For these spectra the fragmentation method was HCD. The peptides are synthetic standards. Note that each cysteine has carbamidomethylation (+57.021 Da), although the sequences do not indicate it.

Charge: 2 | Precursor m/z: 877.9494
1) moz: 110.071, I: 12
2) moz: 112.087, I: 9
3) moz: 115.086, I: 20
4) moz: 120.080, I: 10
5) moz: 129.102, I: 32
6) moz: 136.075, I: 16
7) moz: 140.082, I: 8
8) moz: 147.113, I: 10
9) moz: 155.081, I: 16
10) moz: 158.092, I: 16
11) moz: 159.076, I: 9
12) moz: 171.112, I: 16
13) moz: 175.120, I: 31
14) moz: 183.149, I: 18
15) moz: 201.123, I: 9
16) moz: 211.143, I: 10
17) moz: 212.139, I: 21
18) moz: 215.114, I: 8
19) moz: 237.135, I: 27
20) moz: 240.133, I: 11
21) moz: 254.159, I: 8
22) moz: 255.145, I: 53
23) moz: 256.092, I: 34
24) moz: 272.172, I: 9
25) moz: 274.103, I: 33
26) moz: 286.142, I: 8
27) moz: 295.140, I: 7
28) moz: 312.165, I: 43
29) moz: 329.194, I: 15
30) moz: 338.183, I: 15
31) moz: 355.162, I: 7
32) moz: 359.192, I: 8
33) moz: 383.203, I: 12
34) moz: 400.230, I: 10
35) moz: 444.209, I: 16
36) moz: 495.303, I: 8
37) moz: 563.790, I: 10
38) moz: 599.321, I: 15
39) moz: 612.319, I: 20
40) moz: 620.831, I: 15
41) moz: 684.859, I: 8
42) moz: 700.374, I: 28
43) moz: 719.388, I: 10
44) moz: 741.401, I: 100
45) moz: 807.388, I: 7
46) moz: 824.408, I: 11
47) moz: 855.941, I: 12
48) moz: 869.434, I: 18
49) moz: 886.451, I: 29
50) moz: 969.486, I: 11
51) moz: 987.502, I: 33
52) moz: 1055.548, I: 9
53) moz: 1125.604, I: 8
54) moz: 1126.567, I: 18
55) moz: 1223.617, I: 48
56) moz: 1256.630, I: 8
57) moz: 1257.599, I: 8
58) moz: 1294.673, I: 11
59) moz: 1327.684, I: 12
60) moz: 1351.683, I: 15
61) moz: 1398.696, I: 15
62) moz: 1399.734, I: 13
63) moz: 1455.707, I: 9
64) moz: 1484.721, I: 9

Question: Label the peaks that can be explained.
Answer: R-NH3 immonium 112.087; internal GP 155.081; y1-NH3 158.092; b2 159.076; internal LG 171.112; y1 175.120; y2-H2O 254.159; y2-NH3 255.145; b3-H2O 256.092; y2 272.172; b3 274.103; y3-NH3 312.165; y3 329.194; y4-NH3 383.203; y4 400.230; b5 444.209; y11-NH3 2+ 563.790; y7 599.321; y12-NH3 2+ 612.319; y12 2+ 620.831; y14 2+ 684.859; y8 700.374; y15 2+ 741.401; y9 886.451; y10-H2O 969.486; y10 987.502; y11-NH3 1126.567; y12-NH3 1223.617; y13-NH3 1294.673; y14-NH3 1351.683

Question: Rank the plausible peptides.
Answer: {"ASDLGAPRTWTGAAAGPR": 0.99}

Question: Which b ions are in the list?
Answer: b2, b3 and b5.

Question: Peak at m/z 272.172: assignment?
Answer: The m/z 272.172 peak is y2, meaning the last 2 residues (PR), charge 1+.

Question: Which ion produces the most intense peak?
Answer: m/z 741.401: y15 2+, the last 15 residues (LGAPRTWTGAAAGPR), charge 2+.